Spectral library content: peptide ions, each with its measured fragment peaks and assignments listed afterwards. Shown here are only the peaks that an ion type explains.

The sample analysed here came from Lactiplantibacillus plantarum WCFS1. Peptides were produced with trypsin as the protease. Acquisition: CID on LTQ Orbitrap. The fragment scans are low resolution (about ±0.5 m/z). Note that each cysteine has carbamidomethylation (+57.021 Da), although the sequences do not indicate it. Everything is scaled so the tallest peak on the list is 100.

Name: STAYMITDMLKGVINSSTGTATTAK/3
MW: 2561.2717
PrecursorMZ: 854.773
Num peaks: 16
420.3 48 y4
649.4 48 y7
706.3 100 b13²⁺
750.6 57 y8
763.0 45 b14²⁺
819.4 41 y9-H2O
840.7 57 y17²⁺
898.2 39 y18²⁺ or b17-H2O²⁺
906.5 58 y10-H2O
948.4 65 y19²⁺ or b18-H2O²⁺
957.5 54 b18²⁺
1036.5 33 b20²⁺
1038.7 38 y11
1072.1 51 b21²⁺
1122.5 87 b22²⁺
1411.7 66 b13
Conf.: very high